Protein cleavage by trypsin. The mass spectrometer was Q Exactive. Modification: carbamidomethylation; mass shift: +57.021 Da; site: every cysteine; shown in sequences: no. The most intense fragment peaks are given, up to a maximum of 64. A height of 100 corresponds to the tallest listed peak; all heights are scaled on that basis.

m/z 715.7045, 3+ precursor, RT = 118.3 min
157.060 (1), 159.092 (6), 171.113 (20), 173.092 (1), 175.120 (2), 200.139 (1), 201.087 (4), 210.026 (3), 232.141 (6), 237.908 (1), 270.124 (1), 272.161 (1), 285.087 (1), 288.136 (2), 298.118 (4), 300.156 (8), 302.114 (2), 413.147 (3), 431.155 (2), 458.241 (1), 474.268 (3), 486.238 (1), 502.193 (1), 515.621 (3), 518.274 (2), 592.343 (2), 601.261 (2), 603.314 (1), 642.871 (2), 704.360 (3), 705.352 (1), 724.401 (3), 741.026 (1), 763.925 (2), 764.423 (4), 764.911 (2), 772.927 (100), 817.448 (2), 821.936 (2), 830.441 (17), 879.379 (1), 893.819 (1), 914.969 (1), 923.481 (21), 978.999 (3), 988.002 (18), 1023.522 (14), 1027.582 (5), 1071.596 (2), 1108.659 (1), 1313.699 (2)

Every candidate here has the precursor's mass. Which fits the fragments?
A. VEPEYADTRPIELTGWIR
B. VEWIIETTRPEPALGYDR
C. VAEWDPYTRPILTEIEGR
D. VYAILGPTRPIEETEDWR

The answer is C.

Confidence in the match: 99%
Labelled peaks:
* 159.09 = Imm-W
* 171.11 = b2
* 173.09 = int AE-CO
* 175.12 = y1
* 201.09 = int AE
* 232.14 = y2
* 272.16 = a3
* 300.16 = b3
* 302.11 = int WD
* 413.15 = int EWD-H2O
* 431.16 = int EWD
* 458.24 = a4
* 474.27 = y4
* 486.24 = b4
* 502.19 = int AEWD
* 518.27 = int PYTR
* 592.34 = y10²⁺
* 601.26 = b5
* 603.31 = y5
* 642.87 = y11²⁺
* 704.36 = y6
* 724.40 = y12²⁺
* 763.93 = y13-H2O²⁺
* 772.93 = y13²⁺
* 817.45 = y7
* 830.44 = y14²⁺
* 914.97 = y15-NH3²⁺
* 923.48 = y15²⁺
* 979.00 = y16-H2O²⁺
* 988.00 = y16²⁺
* 1023.52 = y17²⁺
* 1027.58 = y9